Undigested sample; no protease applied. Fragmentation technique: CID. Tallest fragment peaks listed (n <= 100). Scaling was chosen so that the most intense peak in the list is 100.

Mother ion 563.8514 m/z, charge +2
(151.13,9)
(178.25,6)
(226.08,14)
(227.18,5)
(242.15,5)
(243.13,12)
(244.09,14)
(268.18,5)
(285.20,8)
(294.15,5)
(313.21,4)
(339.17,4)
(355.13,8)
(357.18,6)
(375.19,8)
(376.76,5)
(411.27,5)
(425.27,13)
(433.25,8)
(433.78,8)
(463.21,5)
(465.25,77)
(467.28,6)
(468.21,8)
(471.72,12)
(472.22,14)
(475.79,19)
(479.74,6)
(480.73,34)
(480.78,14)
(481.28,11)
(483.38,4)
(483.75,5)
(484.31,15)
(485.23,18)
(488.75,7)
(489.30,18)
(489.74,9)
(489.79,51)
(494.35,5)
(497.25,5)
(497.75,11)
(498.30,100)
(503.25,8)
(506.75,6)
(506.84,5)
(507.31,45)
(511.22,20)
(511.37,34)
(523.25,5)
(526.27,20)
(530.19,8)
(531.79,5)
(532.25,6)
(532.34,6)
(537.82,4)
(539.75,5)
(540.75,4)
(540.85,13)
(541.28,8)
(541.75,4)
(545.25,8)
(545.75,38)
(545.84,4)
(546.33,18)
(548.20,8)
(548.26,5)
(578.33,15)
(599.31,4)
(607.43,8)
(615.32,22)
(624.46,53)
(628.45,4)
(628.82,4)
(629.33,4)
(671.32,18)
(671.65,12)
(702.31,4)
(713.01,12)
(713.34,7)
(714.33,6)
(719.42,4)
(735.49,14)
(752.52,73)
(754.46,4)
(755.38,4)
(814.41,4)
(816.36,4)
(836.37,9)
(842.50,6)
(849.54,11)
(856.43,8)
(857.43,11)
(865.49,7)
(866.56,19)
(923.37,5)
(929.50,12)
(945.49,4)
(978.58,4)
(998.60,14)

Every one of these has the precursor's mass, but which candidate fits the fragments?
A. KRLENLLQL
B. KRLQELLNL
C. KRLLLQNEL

KRLLLQNEL, labeled C.

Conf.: 99%
Peaks accounted for: 243.13 = y2-18, 268.18 = b2-17, 285.20 = b2, 357.18 = y3-18, 375.19 = y3, 376.76 = b6^2, 425.27 = b7-17^2, 433.78 = b7^2, 483.38 = a4, 485.23 = y4-18, 489.30 = b8-18^2, 489.79 = b8-17^2, 494.35 = b4-17, 498.30 = b8^2, 503.25 = y4, 511.37 = b4, 599.31 = y5-17, 607.43 = b5-17, 624.46 = b5, 735.49 = b6-17, 752.52 = b6, 842.50 = y7, 849.54 = b7-17, 866.56 = b7, 978.58 = b8-17, 998.60 = y8